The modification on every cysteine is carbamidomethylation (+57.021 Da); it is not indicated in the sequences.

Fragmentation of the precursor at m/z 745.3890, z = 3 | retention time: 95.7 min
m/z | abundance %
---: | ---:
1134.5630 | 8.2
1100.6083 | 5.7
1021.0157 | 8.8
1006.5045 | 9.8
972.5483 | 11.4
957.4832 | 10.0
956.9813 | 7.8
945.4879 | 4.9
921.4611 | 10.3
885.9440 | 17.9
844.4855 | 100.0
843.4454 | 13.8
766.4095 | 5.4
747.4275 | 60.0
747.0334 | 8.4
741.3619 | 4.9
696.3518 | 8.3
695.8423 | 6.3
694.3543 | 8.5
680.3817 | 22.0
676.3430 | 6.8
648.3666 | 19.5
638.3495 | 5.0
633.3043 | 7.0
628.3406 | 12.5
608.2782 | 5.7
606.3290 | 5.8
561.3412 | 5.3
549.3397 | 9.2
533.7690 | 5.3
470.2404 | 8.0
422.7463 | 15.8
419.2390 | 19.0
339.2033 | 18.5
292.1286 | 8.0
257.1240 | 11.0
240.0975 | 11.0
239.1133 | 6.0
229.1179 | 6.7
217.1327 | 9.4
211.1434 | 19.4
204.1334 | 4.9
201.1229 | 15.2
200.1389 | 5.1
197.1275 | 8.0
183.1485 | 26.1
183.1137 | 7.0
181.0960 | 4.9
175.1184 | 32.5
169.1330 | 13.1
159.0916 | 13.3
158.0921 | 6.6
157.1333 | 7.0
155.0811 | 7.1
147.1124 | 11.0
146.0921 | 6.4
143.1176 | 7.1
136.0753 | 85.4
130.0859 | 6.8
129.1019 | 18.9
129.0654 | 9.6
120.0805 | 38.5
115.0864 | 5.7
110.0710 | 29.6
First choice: PLPIQMYYQQQPVSTSVVR
Certainty: secure, 99%
Modified residues: none
Formula: C101H160N26O29S
Monoisotopic mass: 2233.1565 Da
Mass error: -5.1 ppm
Matched intensity: 58%
Cleavages seen: 12 of 18
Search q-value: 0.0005
Source protein: AT-rich interactive domain-containing protein 2 (ARID2, Q68CP9)
Species: Homo sapiens
Cleavage: one end was not made by the enzyme
Annotated peaks: 844.4855 [y8]; 136.0753 [imm(Y)]; 747.4275 [y7]; 175.1184 [y1]; 183.1485 [a2]; 680.3817 [b6]; 648.3666 [y6]; 211.1434 [b2]; 339.2033 [internal-PIQ]; 422.7463 [y8 2+]; 843.4454 [b7]; 169.1330 [internal-PV-CO]; 972.5483 [y9]; 257.1240 [internal-QQ]; 1006.5045 [b8]; 549.3397 [b5]; 1134.5630 [b9]; 197.1275 [internal-PV]; 470.2404 [internal-PIQM]; 292.1286 [internal-YQ]; 633.3043 [internal-PIQMY]; 158.0921 [y1-NH3]; 606.3290 [y11-NH3 2+]; 1100.6083 [y10]; 561.3412 [y5]

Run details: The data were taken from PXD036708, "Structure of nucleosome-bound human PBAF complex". Sample from Homo sapiens. Digest: trypsin. The instrument in this experiment was Q Exactive; ions were fragmented by HCD.